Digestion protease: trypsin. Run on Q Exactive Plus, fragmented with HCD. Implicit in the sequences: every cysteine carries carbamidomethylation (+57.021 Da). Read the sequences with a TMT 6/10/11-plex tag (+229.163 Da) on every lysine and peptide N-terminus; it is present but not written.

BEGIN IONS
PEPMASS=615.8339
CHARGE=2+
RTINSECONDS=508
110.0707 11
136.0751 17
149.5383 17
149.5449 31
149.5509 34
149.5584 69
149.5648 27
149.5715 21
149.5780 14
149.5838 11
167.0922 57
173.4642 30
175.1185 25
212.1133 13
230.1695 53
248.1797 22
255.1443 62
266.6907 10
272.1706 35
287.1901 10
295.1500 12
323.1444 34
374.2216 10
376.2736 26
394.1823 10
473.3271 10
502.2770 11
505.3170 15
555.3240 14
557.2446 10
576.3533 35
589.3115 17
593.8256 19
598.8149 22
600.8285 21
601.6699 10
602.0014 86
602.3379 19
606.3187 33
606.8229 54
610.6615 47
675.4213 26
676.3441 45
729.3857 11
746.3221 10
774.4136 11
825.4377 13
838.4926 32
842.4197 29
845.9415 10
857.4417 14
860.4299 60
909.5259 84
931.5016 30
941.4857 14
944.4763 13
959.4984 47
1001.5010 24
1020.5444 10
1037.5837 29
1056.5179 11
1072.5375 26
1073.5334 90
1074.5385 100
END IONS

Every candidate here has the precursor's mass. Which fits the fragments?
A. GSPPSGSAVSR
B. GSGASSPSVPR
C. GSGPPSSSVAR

B
Per candidate, the matched b and y ions number 5 for A, 13 for B and 6 for C.

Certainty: firm, 99%
Marked peaks: 175.1185 is y(1); 230.1695 is intact tag; 255.1443 is y(2)-NH3; 272.1706 is y(2); 287.1901 is b(1); 374.2216 is b(2); 502.2770 is b(4); 555.3240 is y(5); 589.3115 is b(5); 606.8229 is prec-H2O^2; 676.3441 is b(6); 729.3857 is y(7); 842.4197 is b(8)-H2O; 857.4417 is y(9); 860.4299 is b(8); 931.5016 is a(9); 941.4857 is b(9)-H2O; 944.4763 is y(10); 959.4984 is b(9)